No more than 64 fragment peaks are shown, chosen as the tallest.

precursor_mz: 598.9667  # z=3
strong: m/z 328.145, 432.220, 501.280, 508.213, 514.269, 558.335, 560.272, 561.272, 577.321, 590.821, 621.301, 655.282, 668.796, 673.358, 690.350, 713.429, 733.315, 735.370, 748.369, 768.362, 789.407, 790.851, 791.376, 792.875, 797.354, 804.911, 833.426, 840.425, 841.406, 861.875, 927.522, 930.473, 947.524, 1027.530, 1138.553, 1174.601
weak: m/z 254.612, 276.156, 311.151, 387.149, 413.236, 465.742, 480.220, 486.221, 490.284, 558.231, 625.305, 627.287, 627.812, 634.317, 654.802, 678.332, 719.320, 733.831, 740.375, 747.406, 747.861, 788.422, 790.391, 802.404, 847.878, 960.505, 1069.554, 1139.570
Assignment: IPDSAHFPPDIDTLEK 0.99
Elemental formula: C81H123N19O27; Calculated mass: 1793.8836 Da; Matched intensity: 46%; Cleavages seen: 9 of 15; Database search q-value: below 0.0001; Protein: 4-vinyl reductase 4VR domain-containing protein (MXAN_6755, Q1CXK1); Residues: 89-104
Peak annotations: 276.156 = y(2) | 490.284 = y(4) | 833.426 = y(7) | 930.473 = y(8) | 465.742 = y(8)++ | 1027.530 = y(9) | 514.269 = y(9)++ | 1174.601 = y(10) | 735.370 = y(13)++ | 792.875 = y(14)++ | 841.406 = y(15)++ | 561.272 = y(15)+++ | 621.301 = b(6) | 311.151 = b(6)++ | 768.362 = b(7) | 740.375 = a(7) | 508.213 = int. PDSAH | 655.282 = int. PDSAHF

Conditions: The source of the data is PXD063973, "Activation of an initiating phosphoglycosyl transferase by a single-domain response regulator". The biological material was derived from Myxococcus xanthus DK 1622. Digested with trypsin. Spectra from Orbitrap Exploris 480, fragmentation method HCD.